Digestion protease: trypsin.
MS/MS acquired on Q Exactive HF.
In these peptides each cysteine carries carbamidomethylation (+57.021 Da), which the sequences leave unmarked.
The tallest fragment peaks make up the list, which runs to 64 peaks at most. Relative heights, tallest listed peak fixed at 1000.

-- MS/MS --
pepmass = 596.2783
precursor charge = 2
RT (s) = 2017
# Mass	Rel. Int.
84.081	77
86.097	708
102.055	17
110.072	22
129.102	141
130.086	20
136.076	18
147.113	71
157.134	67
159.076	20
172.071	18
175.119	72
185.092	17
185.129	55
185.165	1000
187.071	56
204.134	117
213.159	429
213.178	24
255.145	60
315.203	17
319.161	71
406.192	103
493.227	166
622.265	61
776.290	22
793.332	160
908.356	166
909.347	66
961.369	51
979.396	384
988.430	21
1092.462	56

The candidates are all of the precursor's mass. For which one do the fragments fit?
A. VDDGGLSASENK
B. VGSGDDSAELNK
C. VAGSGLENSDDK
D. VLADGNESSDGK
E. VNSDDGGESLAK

D, peptide VLADGNESSDGK.

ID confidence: 0.99
Labelled peaks: immonium K-NH3 84.081; immonium L/I 86.097; immonium E 102.055; y1-H2O 129.102; y1-NH3 130.086; y1 147.113; int(LA-CO) 157.134; int(AD-CO) 159.076; int(GN) 172.071; int(LA) 185.129; a2 185.165; int(AD) 187.071; y2 204.134; b2 213.159; y3 319.161; y4 406.192; y5 493.227; y6 622.265; y8 793.332; y9 908.356; y10 979.396; b10 988.430